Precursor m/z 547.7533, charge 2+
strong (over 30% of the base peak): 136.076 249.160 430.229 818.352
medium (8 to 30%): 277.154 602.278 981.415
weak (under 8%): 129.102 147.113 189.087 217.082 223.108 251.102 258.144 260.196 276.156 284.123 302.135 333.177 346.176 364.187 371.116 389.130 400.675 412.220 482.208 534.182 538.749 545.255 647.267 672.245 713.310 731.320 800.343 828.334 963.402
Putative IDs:
- LYSEGDPGEK - 99%
Elemental formula: C47H71N11O19
Calculated mass: 1093.4928 Da
Precursor mass error: -0.7 ppm
Bond coverage: 9 of 9
Measured neutral mass: 1093.492 Da
Order taken from the database: none
What each peak is:
ion	m/z
y1-H2O	129.102
Imm-Y	136.076
y1	147.113
internal-SE-CO	189.087
internal-SE	217.082
internal-YS-CO	223.108
a2	249.160
internal-YS	251.102
y2-H2O	258.144
y2	276.156
b2	277.154
internal-PGE	284.123
y3	333.177
b3-H2O	346.176
b3	364.187
internal-SEGD	389.130
y8-H2O(2+)	400.675
y4-H2O	412.220
y4	430.229
y9-H2O(2+)	482.208
prec-H2O(2+)	538.749
y5	545.255
y6	602.278
b6-H2O	647.267
y7-H2O	713.310
y7	731.320
y8-H2O	800.343
y8	818.352
y9-H2O	963.402
y9	981.415

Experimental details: Peptides were fragmented with HCD. Source: synthetic peptides.